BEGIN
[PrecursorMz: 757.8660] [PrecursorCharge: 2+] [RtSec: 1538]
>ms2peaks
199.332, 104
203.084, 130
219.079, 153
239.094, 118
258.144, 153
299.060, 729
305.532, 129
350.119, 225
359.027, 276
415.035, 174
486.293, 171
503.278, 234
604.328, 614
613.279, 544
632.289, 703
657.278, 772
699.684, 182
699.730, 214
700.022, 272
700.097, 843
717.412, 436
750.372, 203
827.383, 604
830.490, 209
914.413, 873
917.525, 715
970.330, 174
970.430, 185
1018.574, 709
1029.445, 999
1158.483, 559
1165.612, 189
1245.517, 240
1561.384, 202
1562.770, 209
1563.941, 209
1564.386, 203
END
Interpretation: MAM(ox)M(ox)TSIITDLQK, 50%; M(ox)AMM(ox)TSIITDLQK, 45%
These differ only in where the modification sits.
Taxon: Spironucleus salmonicida; Observed mass: 1513.717 Da
What each peak is for the first candidate: 503.278 y4, 604.328 y5, 717.412 y6, 830.490 y7, 917.525 y8, 1018.574 y9, 1165.612 y10, 203.084 b2, 350.119 b3, 258.144 y2-NH3

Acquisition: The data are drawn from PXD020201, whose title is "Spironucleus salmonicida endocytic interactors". Sample from Spironucleus salmonicida. Sample details: extract: native anti-HA co-immunoprecipitation eluate. Proteins were cut into peptides with trypsin. Source instrument: Orbitrap Fusion Lumos.